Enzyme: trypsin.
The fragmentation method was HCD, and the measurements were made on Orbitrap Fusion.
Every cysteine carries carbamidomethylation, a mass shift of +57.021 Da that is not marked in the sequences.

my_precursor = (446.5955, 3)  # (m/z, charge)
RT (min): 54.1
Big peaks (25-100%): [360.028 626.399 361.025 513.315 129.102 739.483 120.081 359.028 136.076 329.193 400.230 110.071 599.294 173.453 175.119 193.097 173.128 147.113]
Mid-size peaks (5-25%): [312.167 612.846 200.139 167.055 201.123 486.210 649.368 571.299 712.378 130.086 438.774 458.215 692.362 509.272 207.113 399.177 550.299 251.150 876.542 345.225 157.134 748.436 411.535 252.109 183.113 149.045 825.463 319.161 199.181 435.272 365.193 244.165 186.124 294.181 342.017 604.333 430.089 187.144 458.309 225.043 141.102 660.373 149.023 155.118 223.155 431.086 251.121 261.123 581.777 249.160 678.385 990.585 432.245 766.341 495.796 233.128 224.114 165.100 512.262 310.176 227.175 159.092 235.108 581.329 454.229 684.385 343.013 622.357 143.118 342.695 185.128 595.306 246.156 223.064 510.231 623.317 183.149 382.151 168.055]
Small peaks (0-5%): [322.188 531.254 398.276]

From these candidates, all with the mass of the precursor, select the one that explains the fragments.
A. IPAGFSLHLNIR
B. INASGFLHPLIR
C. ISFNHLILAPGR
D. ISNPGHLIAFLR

Answer: C

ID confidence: confident
What each peak is: 175.119 -> y1 +R, 329.193 -> y3 +PG, 165.100 -> y3²⁺, 400.230 -> y4 +A, 513.315 -> y5 +L, 626.399 -> y6 +I, 739.483 -> y7 +L, 876.542 -> y8 +H, 438.774 -> y8²⁺, 990.585 -> y9 +N, 495.796 -> y9²⁺, 612.846 -> y11²⁺ +SF, 201.123 -> b2 +IS, 599.294 -> b5 +FNH, 712.378 -> b6 +L, 825.463 -> b7 +I, 312.167 -> y3-NH3, 604.333 -> y11-NH3²⁺, 183.113 -> b2-H2O, 173.128 -> a2, 571.299 -> a5, 684.385 -> a6, 365.193 -> internal-NHL, 399.177 -> internal-FNH, 486.210 -> internal-SFNH, 512.262 -> internal-FNHL, 110.071 -> H immonium, 120.081 -> F immonium